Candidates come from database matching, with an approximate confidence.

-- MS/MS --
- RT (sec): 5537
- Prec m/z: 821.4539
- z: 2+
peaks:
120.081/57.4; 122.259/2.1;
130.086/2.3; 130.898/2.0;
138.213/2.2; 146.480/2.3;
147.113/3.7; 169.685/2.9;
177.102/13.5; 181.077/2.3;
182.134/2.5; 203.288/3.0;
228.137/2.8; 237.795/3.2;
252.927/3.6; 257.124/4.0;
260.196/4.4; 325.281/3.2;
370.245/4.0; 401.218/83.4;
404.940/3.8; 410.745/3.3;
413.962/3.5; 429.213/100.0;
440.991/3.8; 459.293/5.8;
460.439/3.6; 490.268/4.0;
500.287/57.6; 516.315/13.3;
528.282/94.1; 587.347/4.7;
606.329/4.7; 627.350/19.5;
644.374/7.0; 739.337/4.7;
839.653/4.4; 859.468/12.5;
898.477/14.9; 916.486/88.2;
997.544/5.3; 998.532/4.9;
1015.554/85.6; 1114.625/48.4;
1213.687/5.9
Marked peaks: 147.11 = y_1, 260.20 = y_2, 459.29 = y_4, 516.32 = y_5, 587.35 = y_6, 644.37 = y_7, 859.47 = y_9, 916.49 = y_10, 1015.55 = y_11, 1114.63 = y_12, 1213.69 = y_13, 429.21 = b_4, 528.28 = b_5, 627.35 = b_6, 998.53 = b_10, 130.09 = y_1-NH3, 370.25 = y_3-H2O, 898.48 = y_10-H2O, 997.54 = y_11-H2O, 401.22 = a_4, 500.29 = a_5, 257.12 = internal GAQ, 120.08 = Imm-F
Suggested sequence: [Gln->pyro-Glu]-QLGFVVVGTNGAGAQIK
ID confidence: 99%
Theoretical neutral mass: 1640.8886 Da | Share of listed intensity explained: 90% | Bonds covered: 11 of 16 | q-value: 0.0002 | Protein: Uncharacterized protein (THSYN_28855, A0A2K8UG91) | Position in protein: 114-130 | Measured neutral mass: 1640.893 Da

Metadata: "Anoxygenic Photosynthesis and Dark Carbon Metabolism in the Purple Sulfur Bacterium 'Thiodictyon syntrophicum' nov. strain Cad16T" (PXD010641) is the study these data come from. The origin of the sample is Candidatus Thiodictyon syntrophicum str. Cad16. Conditions of this sample: strain: Cad16T; genome: GCA_002813775.1; material: cells from in situ dialysis bag culture; medium: autotrophic Pfennig's medium II; setting: Lake Cadagno chemocline, in situ. Protein digestion was performed with trypsin. The measurements used Q Exactive as the mass spectrometer and HCD for fragmentation.